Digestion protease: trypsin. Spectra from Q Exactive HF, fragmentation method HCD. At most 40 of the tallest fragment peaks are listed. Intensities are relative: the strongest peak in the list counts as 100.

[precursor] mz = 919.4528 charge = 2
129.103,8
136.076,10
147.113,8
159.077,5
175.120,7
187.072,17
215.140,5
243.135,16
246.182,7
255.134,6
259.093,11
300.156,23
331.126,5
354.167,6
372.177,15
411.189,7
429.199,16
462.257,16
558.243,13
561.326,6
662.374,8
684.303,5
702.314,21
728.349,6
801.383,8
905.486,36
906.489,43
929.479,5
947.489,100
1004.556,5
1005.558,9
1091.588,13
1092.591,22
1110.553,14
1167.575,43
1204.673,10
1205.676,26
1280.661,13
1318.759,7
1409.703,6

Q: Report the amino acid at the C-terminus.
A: Lysine, i.e. K.

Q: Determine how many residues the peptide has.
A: 17 residues in total.

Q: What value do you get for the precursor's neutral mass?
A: By the relation M = (m/z − 1.00728) × 2, M is 1836.891 Da.

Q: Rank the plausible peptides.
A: DALEELGYPGMTVTDVK
Probability correct: 0.99

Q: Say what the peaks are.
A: 129.103 is y1-H2O, 136.076 is immonium Y, 147.113 is y1, 159.077 is a2, 187.072 is b2, 215.140 is int(LE-CO), 243.135 is int(LE), 246.182 is y2, 259.093 is int(EE), 300.156 is b3, 354.167 is int(LEE-H2O), 372.177 is int(LEE), 411.189 is b4-H2O, 429.199 is b4, 462.257 is y4, 558.243 is b5, 561.326 is y5, 662.374 is y6, 728.349 is b7, 929.479 is y9-H2O, 947.489 is y9, 1110.553 is y10, 1167.575 is y11, 1280.661 is y12, 1409.703 is y13

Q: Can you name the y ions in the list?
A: y1, y2, y4, y5, y6, y9, y10, y11, y12 and y13.

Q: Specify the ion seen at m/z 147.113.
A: Peak at m/z 147.113, assigned y1: the last residue (K), charge 1+.

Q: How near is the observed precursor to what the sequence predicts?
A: Calculation gives m/z 919.4480, hence an error of +5.2 ppm.